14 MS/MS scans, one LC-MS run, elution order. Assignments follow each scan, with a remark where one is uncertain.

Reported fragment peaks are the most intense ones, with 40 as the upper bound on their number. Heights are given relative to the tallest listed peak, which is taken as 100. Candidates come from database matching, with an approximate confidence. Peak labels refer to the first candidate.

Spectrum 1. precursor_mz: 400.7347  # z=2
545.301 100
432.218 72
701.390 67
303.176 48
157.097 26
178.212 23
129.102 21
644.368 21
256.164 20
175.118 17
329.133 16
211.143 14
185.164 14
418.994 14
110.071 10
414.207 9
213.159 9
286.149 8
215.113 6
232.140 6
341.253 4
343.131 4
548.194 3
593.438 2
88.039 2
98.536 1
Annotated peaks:
| m/z | ion |
|---|---|
| 129.102 | a2 |
| 157.097 | b2 |
| 175.118 | y1 |
| 185.164 | int VL-CO |
| 213.159 | int VL |
| 215.113 | y2-NH3 |
| 232.140 | y2 |
| 256.164 | b3 |
| 286.149 | y3-NH3 |
| 303.176 | y3 |
| 414.207 | y4-H2O |
| 432.218 | y4 |
| 545.301 | y5 |
| 644.368 | y6 |
| 701.390 | y7 |
Best match: VGVLEAGR
Reliability: 99%

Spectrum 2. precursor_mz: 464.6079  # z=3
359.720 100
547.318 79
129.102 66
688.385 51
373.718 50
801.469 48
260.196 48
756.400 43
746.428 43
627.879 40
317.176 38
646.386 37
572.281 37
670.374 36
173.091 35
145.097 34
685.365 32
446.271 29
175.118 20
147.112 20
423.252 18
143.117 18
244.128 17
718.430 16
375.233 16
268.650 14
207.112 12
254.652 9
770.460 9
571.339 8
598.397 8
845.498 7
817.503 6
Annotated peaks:
| m/z | ion |
|---|---|
| 175.118 | y1 |
| 268.650 | b4 2+ |
| 317.176 | b5 2+ |
| 373.718 | b6 2+ |
| 375.233 | y3 |
| 423.252 | b7 2+ |
| 446.271 | y4 |
| 547.318 | y5 |
| 571.339 | y10 2+ |
| 627.879 | y11 2+ |
| 646.386 | y6 |
| 718.430 | a6 |
| 746.428 | b6 |
| 817.503 | a7 |
| 845.498 | b7 |
Best match: HLREPIVTALSR
Reliability: 99%

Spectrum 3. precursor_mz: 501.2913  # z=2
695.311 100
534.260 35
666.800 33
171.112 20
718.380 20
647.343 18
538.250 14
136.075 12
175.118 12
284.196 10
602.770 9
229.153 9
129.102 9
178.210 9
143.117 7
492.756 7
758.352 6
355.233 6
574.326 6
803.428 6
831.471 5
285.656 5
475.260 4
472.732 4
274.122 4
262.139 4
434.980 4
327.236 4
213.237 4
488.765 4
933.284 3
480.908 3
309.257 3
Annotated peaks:
| m/z | ion |
|---|---|
| 143.117 | a2 |
| 171.112 | b2 |
| 175.118 | y1 |
| 284.196 | b3 |
| 327.236 | a4 |
| 355.233 | b4 |
| 534.260 | y6 |
| 647.343 | y7 |
| 718.380 | y8 |
| 831.471 | y9 |
Best match: VALALGSGSAR
Reliability: 99%

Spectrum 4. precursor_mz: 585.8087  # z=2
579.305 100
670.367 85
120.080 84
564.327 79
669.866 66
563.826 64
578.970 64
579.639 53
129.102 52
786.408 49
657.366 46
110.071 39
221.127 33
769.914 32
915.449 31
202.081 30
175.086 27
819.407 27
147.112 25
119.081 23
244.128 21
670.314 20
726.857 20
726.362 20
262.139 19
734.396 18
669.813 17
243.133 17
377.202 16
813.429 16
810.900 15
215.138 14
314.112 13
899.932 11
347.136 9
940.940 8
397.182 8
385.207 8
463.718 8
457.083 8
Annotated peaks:
| m/z | ion |
|---|---|
| 385.207 | b4 |
| 657.366 | y7 |
| 786.408 | y8 |
| 915.449 | y9 |
Best match: AALEESPLGGAR
Reliability: 90%

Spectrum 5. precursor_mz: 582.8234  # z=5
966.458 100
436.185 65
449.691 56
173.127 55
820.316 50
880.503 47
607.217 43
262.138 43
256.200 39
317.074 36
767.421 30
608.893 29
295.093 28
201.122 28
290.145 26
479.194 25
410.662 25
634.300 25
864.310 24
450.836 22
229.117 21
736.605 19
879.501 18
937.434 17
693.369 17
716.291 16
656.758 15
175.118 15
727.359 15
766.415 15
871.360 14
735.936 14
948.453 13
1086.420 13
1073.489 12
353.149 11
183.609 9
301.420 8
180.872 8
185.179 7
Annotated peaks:
| m/z | ion |
|---|---|
| 175.118 | y1 |
| 290.145 | y2 |
| 353.149 | b6 2+ |
| 410.662 | b7 2+ |
| 450.836 | y10 3+ |
| 479.194 | b8 2+ |
| 608.893 | y14 3+ |
| 735.936 | b18 3+ |
| 820.316 | b7 |
| 864.310 | y13 2+ |
| 1086.420 | b9 |
Best match: NRDDGFDHEPFDDDHYDDHYDDR
Reliability: 90%

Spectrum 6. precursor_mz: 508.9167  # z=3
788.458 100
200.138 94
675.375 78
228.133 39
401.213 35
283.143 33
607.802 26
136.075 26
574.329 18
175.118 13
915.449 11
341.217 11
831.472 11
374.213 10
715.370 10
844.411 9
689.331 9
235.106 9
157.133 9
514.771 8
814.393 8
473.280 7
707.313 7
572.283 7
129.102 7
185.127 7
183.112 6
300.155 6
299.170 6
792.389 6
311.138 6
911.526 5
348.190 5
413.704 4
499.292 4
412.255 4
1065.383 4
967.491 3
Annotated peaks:
| m/z | ion |
|---|---|
| 136.075 | immonium Y |
| 175.118 | y1 |
| 283.143 | a2 |
| 300.155 | int ADL |
| 311.138 | b2 |
| 401.213 | y3 |
| 413.704 | y7-H2O 2+ |
| 514.771 | y9 2+ |
| 572.283 | y10 2+ |
| 607.802 | y11 2+ |
| 689.331 | y12 2+ |
| 715.370 | y6 |
| 844.411 | y7 |
| 915.449 | y8 |
Best match: FYADLAEAKDPER
Reliability: 99%
Likely interfering peptide: NIITTVAQR [z=2] - b2 228.133, b3 341.217, y3 374.213, y4 473.280, y5 574.329, y6 675.375, y7 788.458

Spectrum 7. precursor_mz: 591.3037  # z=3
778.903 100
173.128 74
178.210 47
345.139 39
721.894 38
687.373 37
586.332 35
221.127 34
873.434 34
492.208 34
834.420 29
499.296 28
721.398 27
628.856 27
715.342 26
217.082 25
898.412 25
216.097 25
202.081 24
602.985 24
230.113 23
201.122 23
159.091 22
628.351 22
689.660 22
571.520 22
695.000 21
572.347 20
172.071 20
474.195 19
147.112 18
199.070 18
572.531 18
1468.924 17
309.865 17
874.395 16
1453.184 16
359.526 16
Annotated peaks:
| m/z | ion |
|---|---|
| 147.112 | y1 |
| 159.091 | immonium W |
| 199.070 | b2-NH3 |
| 216.097 | b2 |
| 628.351 | y11 2+ |
| 628.856 | y11 2+ isotope |
| 778.903 | y13 2+ |
| 834.420 | y14-NH3 2+ |
Best match: SQDWVERPDGTQILK
Reliability: 90%

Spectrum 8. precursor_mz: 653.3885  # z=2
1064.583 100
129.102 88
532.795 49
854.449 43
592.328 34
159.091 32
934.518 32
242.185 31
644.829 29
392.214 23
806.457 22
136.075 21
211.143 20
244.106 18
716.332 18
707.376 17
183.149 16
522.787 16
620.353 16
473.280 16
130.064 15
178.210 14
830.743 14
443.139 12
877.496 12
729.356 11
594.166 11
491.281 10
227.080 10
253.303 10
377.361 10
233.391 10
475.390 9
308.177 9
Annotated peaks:
| m/z | ion |
|---|---|
| 242.185 | b2 |
| 473.280 | y5 |
| 532.795 | y10 2+ |
| 620.353 | y6 |
| 707.376 | y7 |
| 854.449 | y8 |
| 1064.583 | y10 |
Best match: LKPLFSFGLGAR
Reliability: 90%

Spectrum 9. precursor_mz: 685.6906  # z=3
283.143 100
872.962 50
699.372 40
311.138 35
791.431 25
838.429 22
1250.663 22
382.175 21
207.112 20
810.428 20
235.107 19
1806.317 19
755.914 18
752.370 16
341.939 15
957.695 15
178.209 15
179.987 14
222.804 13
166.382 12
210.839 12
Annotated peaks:
| m/z | ion |
|---|---|
| 207.112 | int YA-CO |
| 235.107 | int YA |
| 283.143 | a2 |
| 311.138 | b2 |
| 382.175 | int FYA |
| 699.372 | y12 2+ |
| 755.914 | y13 2+ |
| 791.431 | y14 2+ |
| 872.962 | y15 2+ |
| 1250.663 | y11 |
Best match: YFYALFAIDLTNKNYAK
Reliability: 90%

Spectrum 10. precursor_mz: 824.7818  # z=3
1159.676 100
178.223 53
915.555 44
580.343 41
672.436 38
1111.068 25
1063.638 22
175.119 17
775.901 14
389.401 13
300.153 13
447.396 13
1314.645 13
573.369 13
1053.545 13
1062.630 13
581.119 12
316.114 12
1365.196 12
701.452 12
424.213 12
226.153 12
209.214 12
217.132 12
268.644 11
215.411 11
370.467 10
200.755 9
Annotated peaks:
| m/z | ion |
|---|---|
| 175.119 | y1 |
| 300.153 | b3 |
| 316.114 | int AED |
| 573.369 | y5 |
| 580.343 | y11 2+ |
| 672.436 | y6 |
| 915.555 | y9 |
| 1062.630 | y10 |
| 1159.676 | y11 |
Best match: VAEDWNAGATKGIPFGSVVSLVVR
Reliability: 90%

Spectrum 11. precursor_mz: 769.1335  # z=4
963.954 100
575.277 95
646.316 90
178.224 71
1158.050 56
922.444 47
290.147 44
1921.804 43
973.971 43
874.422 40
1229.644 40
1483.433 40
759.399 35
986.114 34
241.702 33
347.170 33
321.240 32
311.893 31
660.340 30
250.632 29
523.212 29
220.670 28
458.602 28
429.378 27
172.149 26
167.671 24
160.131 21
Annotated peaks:
| m/z | ion |
|---|---|
| 290.147 | y2 |
| 575.277 | y5 |
| 646.316 | y6 |
| 759.399 | y7 |
| 874.422 | y8 |
| 922.444 | b17 2+ |
| 963.954 | b18-H2O 2+ |
| 1158.050 | b22 2+ |
Best match: LEQLADELHHEAGATVETIAADLAVADDR
Reliability: 60%
Runners-up: something else (40%)

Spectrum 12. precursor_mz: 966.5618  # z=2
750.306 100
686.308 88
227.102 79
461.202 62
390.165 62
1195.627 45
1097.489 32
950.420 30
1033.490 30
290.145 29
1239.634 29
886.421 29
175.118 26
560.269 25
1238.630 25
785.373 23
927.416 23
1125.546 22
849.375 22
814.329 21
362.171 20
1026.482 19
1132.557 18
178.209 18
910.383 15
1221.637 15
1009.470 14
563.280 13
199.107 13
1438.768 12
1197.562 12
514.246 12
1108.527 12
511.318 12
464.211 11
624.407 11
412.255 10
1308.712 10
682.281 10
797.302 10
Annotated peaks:
| m/z | ion |
|---|---|
| 175.118 | y1 |
| 412.255 | b5 |
| 511.318 | b6 |
| 624.407 | b7 |
| 1195.627 | y11 |
| 1308.712 | y12 |
Best match: LGAVAVLIPPDVDLAEAIR
Reliability: 90%
Likely interfering peptide: QAADQNADLVVLPEYAVFTVPTM[Oxidation]DDR [z=3] - y2 290.145, y6 750.306, b8 814.329, y7 849.375, b9 927.416, y8 950.420, b10 1026.482, y9 1097.489, b11 1125.546, b12 1238.630

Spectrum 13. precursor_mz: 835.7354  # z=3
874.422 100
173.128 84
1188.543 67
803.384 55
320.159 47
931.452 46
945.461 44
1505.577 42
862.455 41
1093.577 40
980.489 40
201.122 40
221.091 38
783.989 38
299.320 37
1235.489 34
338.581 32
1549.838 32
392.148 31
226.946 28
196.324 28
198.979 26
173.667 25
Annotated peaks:
| m/z | ion |
|---|---|
| 173.128 | a2 |
| 201.122 | b2 |
| 803.384 | y7 |
| 874.422 | y8 |
| 945.461 | y9 |
| 1188.543 | y11 |
Best match: SIADGPSIWNYINEAAQENGIDK
Reliability: 60%
Runners-up: something else (40%)

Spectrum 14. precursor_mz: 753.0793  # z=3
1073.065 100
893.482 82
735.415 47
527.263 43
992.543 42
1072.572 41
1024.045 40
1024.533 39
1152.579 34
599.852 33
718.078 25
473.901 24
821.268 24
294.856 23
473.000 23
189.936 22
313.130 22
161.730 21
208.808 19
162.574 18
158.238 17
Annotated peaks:
| m/z | ion |
|---|---|
| 527.263 | b9 2+ |
| 735.415 | y7 |
| 893.482 | y9 |
| 992.543 | y10 |
| 1024.045 | y19 2+ |
| 1072.572 | y20 2+ |
| 1073.065 | y20 2+ isotope |
Best match: IPDDEIVRDLVVSAGYAVLGR
Reliability: 90%

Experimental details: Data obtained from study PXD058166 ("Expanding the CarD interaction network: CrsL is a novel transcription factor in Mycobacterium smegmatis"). The material is from Mycolicibacterium smegmatis. Recorded for this sample: material: cells; genotype: ApeB-FLAG; treatment: anhydrotetracycline induction; dose: 10 ng/mL anhydrotetracycline; time: stationary phase (24 h); medium: Middlebrook 7H9 with 0.2% glycerol and 0.05% Tween 80; extract: anti-FLAG immunoprecipitation eluate. The peptides result from digestion with trypsin. These are HCD spectra acquired on Orbitrap Fusion Lumos.